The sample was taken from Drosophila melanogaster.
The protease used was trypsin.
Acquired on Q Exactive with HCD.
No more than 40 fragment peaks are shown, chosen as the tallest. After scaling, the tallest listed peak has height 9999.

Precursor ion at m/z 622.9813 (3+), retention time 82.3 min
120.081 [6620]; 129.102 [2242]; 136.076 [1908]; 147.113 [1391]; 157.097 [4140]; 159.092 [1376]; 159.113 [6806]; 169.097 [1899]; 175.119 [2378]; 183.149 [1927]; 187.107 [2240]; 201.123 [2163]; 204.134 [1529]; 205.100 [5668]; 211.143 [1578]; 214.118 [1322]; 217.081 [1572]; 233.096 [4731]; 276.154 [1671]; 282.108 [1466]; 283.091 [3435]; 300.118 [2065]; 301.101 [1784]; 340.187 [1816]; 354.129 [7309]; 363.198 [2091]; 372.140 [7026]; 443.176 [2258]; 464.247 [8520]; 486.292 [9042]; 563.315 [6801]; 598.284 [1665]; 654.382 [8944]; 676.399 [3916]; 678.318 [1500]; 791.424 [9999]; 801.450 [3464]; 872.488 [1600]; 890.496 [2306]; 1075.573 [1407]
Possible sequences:
1. TMFPDSINAVDLVTSTR [0.99]
Modified residues: none; Calculated mass: 1865.9193 Da; Error: +1.5 ppm; Bonds covered: 9 of 16; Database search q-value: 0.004; Source protein: Caper, isoform A (Caper, Q9VM49); Protein positions: 573-589; Protein's organism: Drosophila melanogaster; Neutral mass: 1865.922 Da; Peptide ends: one end was not made by the enzyme; Stretches of unproven order: T1-M2, F3-I7, N8-A9, S15-T16
Ion assignments: 120.081 (immonium F); 175.119 (y1); 205.100 (a2); 233.096 (b2); 282.108 (int PDS-H2O); 300.118 (int PDS); 363.198 (y3); 464.247 (y4); 563.315 (y5); 598.284 (int PDSINA); 676.399 (y6); 791.424 (y7); 872.488 (y8-H2O); 890.496 (y8); 1075.573 (y10)